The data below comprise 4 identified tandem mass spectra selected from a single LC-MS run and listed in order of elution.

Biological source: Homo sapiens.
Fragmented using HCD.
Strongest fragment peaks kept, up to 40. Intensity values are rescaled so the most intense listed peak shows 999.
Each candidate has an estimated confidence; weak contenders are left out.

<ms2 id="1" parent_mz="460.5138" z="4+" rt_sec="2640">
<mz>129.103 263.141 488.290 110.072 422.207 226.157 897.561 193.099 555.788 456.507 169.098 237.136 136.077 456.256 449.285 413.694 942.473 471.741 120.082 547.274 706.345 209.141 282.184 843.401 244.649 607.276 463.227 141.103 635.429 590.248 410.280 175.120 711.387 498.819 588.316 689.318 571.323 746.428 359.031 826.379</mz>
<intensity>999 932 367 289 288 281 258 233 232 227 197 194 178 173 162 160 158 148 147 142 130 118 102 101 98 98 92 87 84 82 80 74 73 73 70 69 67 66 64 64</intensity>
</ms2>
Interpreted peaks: immonium H 110.07; immonium F 120.08; immonium Y 136.08; b2-NH3 169.10; internal-VH-CO 209.14; internal-KP 226.16; internal-VH 237.14; y4 2+ 244.65; y2 263.14; internal-PAL 282.18; internal-PALK 410.28; b7-NH3 2+ 413.69; b7 2+ 422.21; y8 2+ 449.29; precursor-NH3 4+ 456.26; precursor-NH3 4+ 13C 456.51; b8-NH3 2+ 463.23; b8 2+ 471.74; y4 488.29; y9 2+ 498.82; b10-NH3 2+ 547.27; b10 2+ 555.79; b5-NH3 590.25; b5 607.28; internal-PALKPK 635.43; b6-NH3 689.32; b6 706.35; b7-NH3 826.38; b7 843.40; y8 897.56; b8 942.47
Assignment: KGYEEVHVPALKPKPF (probable)
Modified residues: none
Share of listed intensity explained: 77%
Bonds covered: 7 of 15

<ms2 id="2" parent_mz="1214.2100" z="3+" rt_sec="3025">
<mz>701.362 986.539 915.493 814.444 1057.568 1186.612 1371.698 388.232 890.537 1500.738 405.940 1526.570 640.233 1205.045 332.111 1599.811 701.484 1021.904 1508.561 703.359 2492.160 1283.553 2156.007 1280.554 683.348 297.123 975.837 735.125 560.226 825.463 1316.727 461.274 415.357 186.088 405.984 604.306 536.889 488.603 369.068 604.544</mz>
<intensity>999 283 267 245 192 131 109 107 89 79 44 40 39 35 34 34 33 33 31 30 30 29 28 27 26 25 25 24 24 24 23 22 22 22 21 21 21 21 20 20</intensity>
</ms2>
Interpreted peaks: internal-GQ 186.09; internal-SED 332.11; y4 388.23; y6 604.31; y7-H2O 683.35; y7 701.36; y8 814.44; y9 915.49; y10 986.54; y11 1057.57; y12 1186.61; y14 1371.70; y15 1500.74; b14-H2O 1508.56; b14 1526.57; y16 1599.81
Assignment: EEDDDDGGSSKYDILASEDVEGQEAATLPSEGGVR (probable)
Modified residues: none
Share of listed intensity explained: 79%
Bonds covered: 12 of 34

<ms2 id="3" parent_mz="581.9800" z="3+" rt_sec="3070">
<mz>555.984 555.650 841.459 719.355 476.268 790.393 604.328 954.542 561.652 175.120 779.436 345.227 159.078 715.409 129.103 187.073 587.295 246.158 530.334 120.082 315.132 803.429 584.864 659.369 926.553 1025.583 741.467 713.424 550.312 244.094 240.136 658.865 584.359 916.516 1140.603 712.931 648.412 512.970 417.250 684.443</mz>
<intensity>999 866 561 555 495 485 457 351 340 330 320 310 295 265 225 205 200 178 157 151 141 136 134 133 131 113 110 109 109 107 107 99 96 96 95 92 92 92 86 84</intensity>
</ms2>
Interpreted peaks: internal-AD-CO 159.08; y1 175.12; internal-AD 187.07; internal-DQ 244.09; y2 246.16; internal-ADQ 315.13; y3 345.23; y4 476.27; y5-NH3 587.30; y5 604.33; y12 2+ 658.87; y12 2+ 13C 659.37; y6 719.36; y7 790.39; b9 1025.58
Assignment: [Carbamyl]-RLDRLSGLADQMVAR (probable)
Modified residues: carbamylation on the N-terminus
Share of listed intensity explained: 41%
Bonds covered: 8 of 14

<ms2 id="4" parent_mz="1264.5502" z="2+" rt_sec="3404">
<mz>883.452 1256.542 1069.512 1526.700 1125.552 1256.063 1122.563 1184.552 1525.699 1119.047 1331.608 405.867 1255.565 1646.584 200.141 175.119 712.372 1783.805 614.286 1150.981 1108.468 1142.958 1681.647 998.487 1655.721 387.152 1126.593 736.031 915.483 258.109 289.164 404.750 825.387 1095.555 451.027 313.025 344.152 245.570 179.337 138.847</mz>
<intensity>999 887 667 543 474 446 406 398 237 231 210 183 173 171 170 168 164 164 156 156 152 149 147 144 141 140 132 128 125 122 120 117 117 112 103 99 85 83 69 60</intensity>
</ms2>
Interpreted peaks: y1 175.12; a2 200.14; y2 289.16; internal-QEE 387.15; b5 614.29; y5 712.37; y7 883.45; y8 998.49; y9 1069.51; y19 2+ 1150.98; y10 1184.55; precursor-H2O 2+ 1255.57; precursor-NH3 2+ 1256.06; y11 1331.61; y13 1525.70; y15 1783.81
Assignment: NLQEEMEEGHFDADGNYFLNR (secure)
Modified residues: none
Share of listed intensity explained: 48%
Bonds covered: 12 of 20